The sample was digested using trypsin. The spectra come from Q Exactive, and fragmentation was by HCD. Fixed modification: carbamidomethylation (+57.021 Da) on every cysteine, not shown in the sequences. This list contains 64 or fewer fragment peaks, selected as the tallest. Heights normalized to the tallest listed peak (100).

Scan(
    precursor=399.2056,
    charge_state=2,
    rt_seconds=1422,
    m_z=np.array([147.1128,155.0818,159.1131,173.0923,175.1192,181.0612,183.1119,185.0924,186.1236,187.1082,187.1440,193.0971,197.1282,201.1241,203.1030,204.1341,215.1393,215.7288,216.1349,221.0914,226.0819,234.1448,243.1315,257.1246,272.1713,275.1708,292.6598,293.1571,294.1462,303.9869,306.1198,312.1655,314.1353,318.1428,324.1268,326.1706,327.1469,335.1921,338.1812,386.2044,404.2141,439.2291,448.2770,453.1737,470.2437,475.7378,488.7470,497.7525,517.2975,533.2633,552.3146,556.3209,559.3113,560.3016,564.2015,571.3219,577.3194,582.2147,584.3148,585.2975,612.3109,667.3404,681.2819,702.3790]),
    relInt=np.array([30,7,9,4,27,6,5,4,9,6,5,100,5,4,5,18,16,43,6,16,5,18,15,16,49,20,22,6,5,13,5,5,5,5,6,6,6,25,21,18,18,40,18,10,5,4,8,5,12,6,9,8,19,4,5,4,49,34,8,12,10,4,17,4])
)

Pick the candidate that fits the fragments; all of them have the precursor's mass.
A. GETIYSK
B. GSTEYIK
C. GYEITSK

Answer: C

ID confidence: 0.99
Matched peaks: 147.1128 (y1), 234.1448 (y2), 335.1921 (y3), 448.2770 (y4), 577.3194 (y5), 221.0914 (b2), 216.1349 (y2-H2O), 559.3113 (y5-H2O), 193.0971 (a2)